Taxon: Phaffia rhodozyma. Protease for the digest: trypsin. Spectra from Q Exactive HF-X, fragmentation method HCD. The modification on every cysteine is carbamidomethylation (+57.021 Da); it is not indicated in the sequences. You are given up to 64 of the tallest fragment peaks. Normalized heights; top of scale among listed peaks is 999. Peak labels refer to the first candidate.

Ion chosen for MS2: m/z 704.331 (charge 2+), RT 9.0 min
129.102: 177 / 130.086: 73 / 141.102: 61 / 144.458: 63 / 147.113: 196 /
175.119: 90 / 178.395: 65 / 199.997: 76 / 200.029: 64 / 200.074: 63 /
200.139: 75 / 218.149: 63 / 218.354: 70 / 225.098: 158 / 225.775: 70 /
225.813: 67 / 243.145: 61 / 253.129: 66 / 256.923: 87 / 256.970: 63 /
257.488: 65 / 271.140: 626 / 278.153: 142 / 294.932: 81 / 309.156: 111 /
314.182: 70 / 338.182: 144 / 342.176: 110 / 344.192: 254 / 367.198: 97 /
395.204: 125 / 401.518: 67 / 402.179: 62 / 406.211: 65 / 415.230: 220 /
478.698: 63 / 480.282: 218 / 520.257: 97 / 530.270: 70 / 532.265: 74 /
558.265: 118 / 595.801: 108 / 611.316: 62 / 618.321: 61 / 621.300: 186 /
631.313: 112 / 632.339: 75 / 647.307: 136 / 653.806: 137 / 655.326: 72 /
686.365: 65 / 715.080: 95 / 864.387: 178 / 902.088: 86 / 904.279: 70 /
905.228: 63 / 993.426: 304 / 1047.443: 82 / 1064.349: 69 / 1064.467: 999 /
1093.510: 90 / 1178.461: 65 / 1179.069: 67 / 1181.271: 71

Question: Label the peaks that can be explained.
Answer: y9 at 1064.467; y8 at 993.426; b2 at 344.192; b3 at 415.230; y1 at 147.113; y5 at 621.300; y7 at 864.387; y1-H2O at 129.102; y2 at 278.153; y10²⁺ at 653.806; y4 at 520.257; y9-NH3 at 1047.443; y1-NH3 at 130.086; y3 at 406.211

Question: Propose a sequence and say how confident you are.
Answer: TK(gg)AENETNQMK
Estimated probability: 0.99
Other contenders: n/a